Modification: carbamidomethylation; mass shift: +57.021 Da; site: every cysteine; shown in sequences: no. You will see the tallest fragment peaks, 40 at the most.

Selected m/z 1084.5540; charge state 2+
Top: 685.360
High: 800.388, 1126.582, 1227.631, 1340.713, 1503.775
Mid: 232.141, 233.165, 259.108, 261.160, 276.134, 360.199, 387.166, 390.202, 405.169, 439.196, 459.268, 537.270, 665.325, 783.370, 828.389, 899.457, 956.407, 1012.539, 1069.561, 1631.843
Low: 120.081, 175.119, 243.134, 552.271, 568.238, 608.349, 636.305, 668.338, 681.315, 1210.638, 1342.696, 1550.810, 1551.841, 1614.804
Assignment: FLEFQYLTGGLVDPEVQGR 99%
Formula: C100H150N24O30; Calculated mass: 2167.0950 Da; Residues the ladder does not order: F1-L2, P14-E15
Interpreted peaks: 175.12 y1, 232.14 y2, 360.20 y3, 459.27 y4, 685.36 y6, 800.39 y7, 899.46 y8, 1012.54 y9, 1069.56 y10, 1126.58 y11, 1227.63 y12, 1340.71 y13, 1503.78 y14, 1631.84 y15, 261.16 b2, 390.20 b3, 537.27 b4, 665.33 b5, 828.39 b6, 668.34 y6-NH3, 783.37 y7-NH3, 1614.80 y15-NH3, 233.17 a2, 243.13 int(LE), 276.13 int(FQ), 439.20 int(FQY), 568.24 int(EFQY), 120.08 imm(F)

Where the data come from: Sample origin: Bos taurus. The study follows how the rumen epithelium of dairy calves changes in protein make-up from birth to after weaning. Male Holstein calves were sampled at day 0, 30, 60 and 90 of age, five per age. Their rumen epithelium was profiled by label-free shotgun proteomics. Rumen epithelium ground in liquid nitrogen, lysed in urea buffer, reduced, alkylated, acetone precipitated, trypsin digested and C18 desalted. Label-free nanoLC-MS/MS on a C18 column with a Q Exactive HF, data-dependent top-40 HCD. Sample conditions: strain: Holstein; material: rumen epithelium. Proteins were proteolysed with trypsin. These are HCD spectra acquired on Q Exactive HF.